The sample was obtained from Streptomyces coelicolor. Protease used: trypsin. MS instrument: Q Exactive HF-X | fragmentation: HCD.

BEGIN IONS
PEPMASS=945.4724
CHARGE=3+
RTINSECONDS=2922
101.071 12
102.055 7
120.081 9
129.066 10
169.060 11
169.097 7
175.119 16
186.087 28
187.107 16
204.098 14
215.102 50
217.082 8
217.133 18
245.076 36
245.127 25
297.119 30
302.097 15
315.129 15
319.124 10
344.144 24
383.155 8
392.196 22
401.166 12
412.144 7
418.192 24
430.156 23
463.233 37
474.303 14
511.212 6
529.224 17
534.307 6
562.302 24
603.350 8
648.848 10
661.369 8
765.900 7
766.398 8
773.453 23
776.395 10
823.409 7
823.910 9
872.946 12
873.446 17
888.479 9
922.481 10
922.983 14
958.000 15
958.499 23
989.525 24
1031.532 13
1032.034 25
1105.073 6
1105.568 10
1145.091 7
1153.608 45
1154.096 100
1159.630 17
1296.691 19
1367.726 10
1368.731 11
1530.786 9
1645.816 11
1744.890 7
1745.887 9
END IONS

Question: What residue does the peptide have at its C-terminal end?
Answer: Arginine (R).

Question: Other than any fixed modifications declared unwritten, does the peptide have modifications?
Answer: Yes, the peptide has acetylation on K16.

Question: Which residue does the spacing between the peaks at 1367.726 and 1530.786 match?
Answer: They sit 163.060 apart, and that matches tyrosine (Y) (residue mass 163.063).

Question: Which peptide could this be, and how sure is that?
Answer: VDEGQPFFAVVDYAHK(ac)TDAVESVLR (99%)

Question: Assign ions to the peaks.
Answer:
175.119	y1+
474.303	y4+
603.350	y5+
773.453	y7+
888.479	y8+
989.525	y9+
1159.630	y10+
1296.691	y11+
648.848	y11++
1367.726	y12+
1530.786	y13+
765.900	y13++
1645.816	y14+
823.409	y14++
1744.890	y15+
872.946	y15++
922.481	y16++
958.000	y17++
1031.532	y18++
1105.073	y19++
215.102	b2+
344.144	b3+
401.166	b4+
529.224	b5+
383.155	b4-H2O+
511.212	b5-H2O+
187.107	a2+
186.087	int. GQ
217.082	int. TD
217.133	int. PF-CO
245.076	int. DE
245.127	int. PF
297.119	int. EGQ-H2O
302.097	int. DEG
315.129	int. EGQ
392.196	int. PFF
430.156	int. DEGQ
463.233	int. PFFA
562.302	int. PFFAV
661.369	int. PFFAVV
101.071	Q immonium
102.055	E immonium
120.081	F immonium
766.398	y13++ isotope
823.910	y14++ isotope
873.446	y15++ isotope
922.983	y16++ isotope
958.499	y17++ isotope
1032.034	y18++ isotope
1105.568	y19++ isotope
1368.731	y12+ isotope
1745.887	y15+ isotope

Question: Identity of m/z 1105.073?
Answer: m/z: 1105.073 | Ion: y19++ | Description: the last 19 residues (FFAVVDYAHKTDAVESVLR), charge 2+